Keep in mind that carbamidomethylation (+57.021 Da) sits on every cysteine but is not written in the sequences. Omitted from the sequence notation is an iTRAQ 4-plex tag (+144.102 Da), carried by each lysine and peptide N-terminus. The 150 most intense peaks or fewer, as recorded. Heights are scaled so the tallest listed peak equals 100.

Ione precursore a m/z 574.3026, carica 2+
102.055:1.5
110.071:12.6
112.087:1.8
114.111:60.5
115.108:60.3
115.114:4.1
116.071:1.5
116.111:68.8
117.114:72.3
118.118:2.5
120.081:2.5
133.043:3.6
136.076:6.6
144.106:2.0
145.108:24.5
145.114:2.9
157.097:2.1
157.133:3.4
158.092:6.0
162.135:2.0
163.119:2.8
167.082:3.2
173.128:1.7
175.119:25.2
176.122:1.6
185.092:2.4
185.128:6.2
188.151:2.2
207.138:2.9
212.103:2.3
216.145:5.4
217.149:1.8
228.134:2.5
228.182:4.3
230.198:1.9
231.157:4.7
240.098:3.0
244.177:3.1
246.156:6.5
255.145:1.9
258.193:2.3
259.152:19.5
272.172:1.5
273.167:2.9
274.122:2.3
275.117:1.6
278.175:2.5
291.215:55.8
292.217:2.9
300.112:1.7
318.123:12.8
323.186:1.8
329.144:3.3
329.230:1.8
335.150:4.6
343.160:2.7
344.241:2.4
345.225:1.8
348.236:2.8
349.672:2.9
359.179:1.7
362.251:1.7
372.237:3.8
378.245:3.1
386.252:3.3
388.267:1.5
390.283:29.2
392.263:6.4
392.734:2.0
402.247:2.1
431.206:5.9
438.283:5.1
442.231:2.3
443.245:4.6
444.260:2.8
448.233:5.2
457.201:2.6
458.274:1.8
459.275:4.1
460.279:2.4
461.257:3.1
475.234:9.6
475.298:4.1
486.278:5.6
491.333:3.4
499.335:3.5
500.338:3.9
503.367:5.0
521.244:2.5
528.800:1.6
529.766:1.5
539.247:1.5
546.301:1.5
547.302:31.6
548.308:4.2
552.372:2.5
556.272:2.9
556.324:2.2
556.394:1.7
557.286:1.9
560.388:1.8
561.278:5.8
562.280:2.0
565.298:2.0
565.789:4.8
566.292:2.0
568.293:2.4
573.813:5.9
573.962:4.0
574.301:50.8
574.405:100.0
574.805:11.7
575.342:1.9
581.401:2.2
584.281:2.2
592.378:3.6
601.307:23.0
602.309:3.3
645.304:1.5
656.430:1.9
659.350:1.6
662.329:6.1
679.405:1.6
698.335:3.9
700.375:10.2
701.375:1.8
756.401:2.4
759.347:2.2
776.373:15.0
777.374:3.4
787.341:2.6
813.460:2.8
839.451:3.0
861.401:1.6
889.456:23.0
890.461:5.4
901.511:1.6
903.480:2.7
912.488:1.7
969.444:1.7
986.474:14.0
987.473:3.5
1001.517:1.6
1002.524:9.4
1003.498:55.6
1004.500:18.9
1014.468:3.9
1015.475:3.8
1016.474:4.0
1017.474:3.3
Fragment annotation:
  175.119 y1 +R
  335.150 y2 +C
  448.233 y3 +I
  547.302 y4 +V
  662.329 y5 +D
  776.373 y6 +N
  889.456 y7 +L
  259.152 b1 +N
  372.237 b2 +L
  486.278 b3 +N
  601.307 b4 +D
  700.375 b5 +V
  813.460 b6 +I
  158.092 y1-NH3
  318.123 y2-NH3
  431.206 y3-NH3
  645.304 y5-NH3
  759.347 y6-NH3
  584.281 b4-NH3
  231.157 a1
  344.241 a2
  565.298 p-H2O^2
  565.789 p-NH3^2
  574.301 p^2
  329.144 internal-NDV
  343.160 internal-LND
  442.231 internal-LNDV
  112.087 imm(R-NH3)
  133.043 imm(C(cam))
  145.108 cleaved tag
  114.111 reporter ion
  115.108 reporter ion
  115.114 reporter ion
  116.111 reporter ion
  117.114 reporter ion
  118.118 reporter ion iso1
  176.122 y1 iso1
  548.308 y4 iso1
  566.292 p-NH3^2 iso1
  574.805 p^2 iso1
  602.309 b4 iso1
  701.375 b5 iso1
  777.374 y6 iso1
  890.461 y7 iso1
Call: NLNDVICR (confidence 0.99)
PTMs: only the fixed ones | Molecular formula: C44[13C]3H82N15[15N]O15S | Theoretical neutral mass: 1146.5937 Da | Error: -2.7 ppm | Bonds covered: 7 of 7 | From protein: Predicted gene 5460 (Gm5460, A0A2I3BRZ9)

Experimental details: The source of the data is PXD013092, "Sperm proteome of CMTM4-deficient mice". Derived from Mus musculus. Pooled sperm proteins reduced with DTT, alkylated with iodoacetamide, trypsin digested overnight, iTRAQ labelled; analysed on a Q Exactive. Sample details: material: sperm; itraq mix: Cmtm4 knockout and wild type. Digested with trypsin. Spectrometer: Q Exactive.